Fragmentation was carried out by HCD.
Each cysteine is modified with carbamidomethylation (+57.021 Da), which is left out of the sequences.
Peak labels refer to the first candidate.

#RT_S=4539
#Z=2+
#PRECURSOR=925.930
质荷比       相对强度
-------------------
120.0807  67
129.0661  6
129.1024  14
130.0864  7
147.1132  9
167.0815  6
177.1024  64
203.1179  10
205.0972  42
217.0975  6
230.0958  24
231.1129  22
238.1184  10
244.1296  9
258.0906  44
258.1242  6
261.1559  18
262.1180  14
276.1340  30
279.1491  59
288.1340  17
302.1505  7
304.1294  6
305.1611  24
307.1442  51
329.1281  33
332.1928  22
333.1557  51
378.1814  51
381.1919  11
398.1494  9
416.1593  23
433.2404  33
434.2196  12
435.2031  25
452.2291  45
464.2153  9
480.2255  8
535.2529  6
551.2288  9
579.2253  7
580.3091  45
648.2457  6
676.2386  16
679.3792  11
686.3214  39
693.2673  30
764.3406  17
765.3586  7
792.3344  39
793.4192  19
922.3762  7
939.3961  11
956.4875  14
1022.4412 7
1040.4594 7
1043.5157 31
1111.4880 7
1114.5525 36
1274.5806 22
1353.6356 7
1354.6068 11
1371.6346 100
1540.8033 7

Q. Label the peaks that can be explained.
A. 147.11: y1+; 261.16: y2+; 332.19: y3+; 433.24: y4+; 580.31: y5+; 679.38: y6+; 793.42: y7+; 956.49: y8+; 1043.52: y9+; 1114.55: y10+; 1274.58: y11+; 1371.63: y12+; 686.32: y12++; 205.10: b2+; 276.13: b3+; 333.16: b4+; 480.23: b5+; 129.10: y1-H2O+; 130.09: y1-NH3+; 244.13: y2-NH3+; 1353.64: y12-H2O+; 1354.61: y12-NH3+; 258.12: b3-H2O+; 177.10: a2+; 305.16: a4+; 452.23: a5+; 129.07: int. AG; 230.10: int. PC-CO; 258.09: int. PC; 302.15: int. GFP; 329.13: int. PCA; 416.16: int. PCAS; 464.22: int. SYNV; 579.23: int. PCASY; 693.27: int. PCASYN; 120.08: Imm-F

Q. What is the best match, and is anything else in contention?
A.
1. GFAGFPCASYNVFTANK	99%

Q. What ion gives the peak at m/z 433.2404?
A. The identity of the m/z 433.2404 peak is y4+: the last 4 residues (TANK), charge 1+.